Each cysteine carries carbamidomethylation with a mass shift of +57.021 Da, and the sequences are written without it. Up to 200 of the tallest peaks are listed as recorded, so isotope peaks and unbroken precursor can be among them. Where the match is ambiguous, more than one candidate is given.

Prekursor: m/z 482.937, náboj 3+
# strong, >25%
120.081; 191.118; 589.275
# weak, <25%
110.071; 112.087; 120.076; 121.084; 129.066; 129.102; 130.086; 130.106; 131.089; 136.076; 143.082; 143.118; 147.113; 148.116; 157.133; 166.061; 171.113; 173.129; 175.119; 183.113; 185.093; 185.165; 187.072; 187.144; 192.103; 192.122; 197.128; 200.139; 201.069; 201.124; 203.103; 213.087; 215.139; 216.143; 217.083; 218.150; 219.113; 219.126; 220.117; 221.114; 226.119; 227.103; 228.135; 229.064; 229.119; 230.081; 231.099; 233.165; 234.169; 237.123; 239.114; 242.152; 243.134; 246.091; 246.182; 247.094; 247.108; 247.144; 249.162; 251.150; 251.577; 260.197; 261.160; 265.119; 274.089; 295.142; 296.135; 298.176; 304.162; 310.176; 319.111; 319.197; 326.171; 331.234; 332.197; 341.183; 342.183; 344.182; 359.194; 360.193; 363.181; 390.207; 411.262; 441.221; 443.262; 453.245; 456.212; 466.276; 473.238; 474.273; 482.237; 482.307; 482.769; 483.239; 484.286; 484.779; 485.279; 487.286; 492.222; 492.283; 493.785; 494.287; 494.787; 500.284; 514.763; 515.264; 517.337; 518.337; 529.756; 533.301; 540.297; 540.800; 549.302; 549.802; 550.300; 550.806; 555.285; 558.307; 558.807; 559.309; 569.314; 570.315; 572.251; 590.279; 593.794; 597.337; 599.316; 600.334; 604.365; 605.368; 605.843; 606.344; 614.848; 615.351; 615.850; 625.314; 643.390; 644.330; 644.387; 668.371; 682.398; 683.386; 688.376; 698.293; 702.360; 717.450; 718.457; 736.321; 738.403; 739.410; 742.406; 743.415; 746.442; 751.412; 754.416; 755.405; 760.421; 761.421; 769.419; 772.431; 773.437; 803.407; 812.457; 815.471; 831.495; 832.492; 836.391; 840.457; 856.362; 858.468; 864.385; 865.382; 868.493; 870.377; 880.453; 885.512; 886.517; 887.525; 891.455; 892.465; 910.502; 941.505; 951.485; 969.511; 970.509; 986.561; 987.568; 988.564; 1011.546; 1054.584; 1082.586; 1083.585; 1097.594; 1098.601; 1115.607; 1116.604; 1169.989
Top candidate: AFLETIERPATAK - 0.99
Modifications: none; Monoisotopic mass: 1445.7878 Da; Matched intensity: 60%; Observed mass: 1445.789 Da; Stretches of unproven order: P9-A10
Fragment ions:
- 112.087: R-NH3 immonium
- 120.081: F immonium
- 121.084: F immonium+i
- 129.102: y(1)-H2O
- 130.086: y(1)-NH3
- 130.106: y(1)-H2O+i
- 131.089: y(1)-NH3+i
- 147.113: y(1)
- 148.116: y(1)+i
- 187.144: int. TI-CO
- 191.118: a(2)
- 192.122: a(2)+i
- 197.128: int. TI-H2O
- 200.139: y(2)-H2O
- 201.124: y(2)-NH3
- 203.103: int. ET-CO
- 213.087: int. ET-H2O
- 215.139: int. TI
- 216.143: int. TI+i
- 218.150: y(2)
- 219.113: b(2)
- 220.117: b(2)+i
- 231.099: int. ET
- 233.165: int. FL-CO
- 234.169: int. FL-CO+i
- 243.134: int. LE
- 261.160: int. FL
- 319.197: y(3)
- 326.171: int. LET-H2O
- 332.197: b(3)
- 341.183: int. PATA
- 344.182: int. LET
- 443.262: y(8)^2
- 484.779: y(9)-H2O^2
- 485.279: y(9)-H2O^2+i
- 487.286: y(5)
- 493.785: y(9)^2
- 494.287: y(9)^2+i
- 494.787: y(9)^2+2i
- 500.284: int. TIER
- 549.302: y(10)-H2O^2
- 549.802: y(10)-H2O^2+i
- 550.300: y(10)-H2O^2+2i
- 550.806: y(10)-H2O^2+3i
- 558.307: y(10)^2
- 558.807: y(10)^2+i
- 559.309: y(10)^2+2i
- 605.843: y(11)-H2O^2
- 606.344: y(11)-H2O^2+i
- 614.848: y(11)^2
- 615.351: y(11)^2+i
- 615.850: y(11)^2+2i
- 643.390: y(6)
- 644.387: y(6)+i
- 688.376: y(12)^2
- 754.416: y(7)-H2O
- 755.405: y(7)-NH3
- 772.431: y(7)
- 773.437: y(7)+i
- 868.493: y(8)-NH3
- 885.512: y(8)
- 886.517: y(8)+i
- 887.525: y(8)+2i
- 986.561: y(9)
- 987.568: y(9)+i
- 988.564: y(9)+2i
- 1097.594: y(10)-H2O
- 1098.601: y(10)-H2O+i
- 1115.607: y(10)
- 1116.604: y(10)+i

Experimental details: The sample was digested using trypsin. Note that the data were acquired on Orbitrap Exploris 480 with HCD fragmentation.